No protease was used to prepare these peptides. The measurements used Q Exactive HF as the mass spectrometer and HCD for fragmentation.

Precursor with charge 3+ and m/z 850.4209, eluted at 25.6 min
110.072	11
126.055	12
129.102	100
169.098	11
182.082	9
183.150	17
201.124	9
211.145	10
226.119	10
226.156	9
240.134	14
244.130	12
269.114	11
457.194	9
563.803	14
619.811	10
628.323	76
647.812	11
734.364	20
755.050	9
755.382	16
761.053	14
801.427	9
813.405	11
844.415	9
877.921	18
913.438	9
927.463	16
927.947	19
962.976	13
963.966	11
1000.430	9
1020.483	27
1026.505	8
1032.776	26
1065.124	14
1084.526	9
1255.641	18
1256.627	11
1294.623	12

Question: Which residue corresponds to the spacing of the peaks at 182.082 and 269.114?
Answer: A difference of 87.032 is observed; it matches serine (S), residue mass 87.032.

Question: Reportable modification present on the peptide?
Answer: No, none to report.

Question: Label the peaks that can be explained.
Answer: 182.082 -> y1, 201.124 -> int. IS, 240.134 -> b2-NH3, 244.130 -> int. DK, 269.114 -> y2, 563.803 -> b9^2, 619.811 -> b10-NH3^2, 628.323 -> b10^2, 647.812 -> y12^2, 734.364 -> b12^2, 813.405 -> b14^2, 844.415 -> prec-H2O^3, 877.921 -> b15^2, 927.463 -> b16^2, 962.976 -> b17^2, 1020.483 -> b18^2, 1084.526 -> b19^2, 1255.641 -> b10, 1294.623 -> y12

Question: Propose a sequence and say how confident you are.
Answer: KQKQREEQAEPDGTEVADKISY (prob. 99%)